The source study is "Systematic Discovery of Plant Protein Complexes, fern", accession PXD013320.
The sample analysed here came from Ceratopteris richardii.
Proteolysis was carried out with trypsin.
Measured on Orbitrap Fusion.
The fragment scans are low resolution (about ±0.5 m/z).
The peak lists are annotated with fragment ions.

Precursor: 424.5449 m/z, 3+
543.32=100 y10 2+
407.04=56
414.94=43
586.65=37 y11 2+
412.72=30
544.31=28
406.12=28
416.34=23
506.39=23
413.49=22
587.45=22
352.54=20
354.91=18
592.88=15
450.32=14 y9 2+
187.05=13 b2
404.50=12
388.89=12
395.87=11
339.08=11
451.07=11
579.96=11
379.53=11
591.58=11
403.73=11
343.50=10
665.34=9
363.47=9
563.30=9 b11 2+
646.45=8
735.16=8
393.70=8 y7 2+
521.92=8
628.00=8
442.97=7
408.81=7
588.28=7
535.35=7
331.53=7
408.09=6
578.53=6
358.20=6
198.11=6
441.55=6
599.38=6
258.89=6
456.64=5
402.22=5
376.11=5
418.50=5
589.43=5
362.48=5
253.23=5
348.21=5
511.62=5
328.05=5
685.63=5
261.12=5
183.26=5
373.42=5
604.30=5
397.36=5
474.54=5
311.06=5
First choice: VSWGGVHPAM[Oxidation]SK 0.85
Modified residues: oxidation on M10
Molecular formula: C56H86N16O16S
Calculated monoisotopic mass: 1270.6128 Da
Precursor mass error: +0.0 ppm
Share of listed intensity explained: 22%
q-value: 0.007
Species: Ceratopteris richardii
Neutral mass: 1270.613 Da
Order taken from the database: V6-S11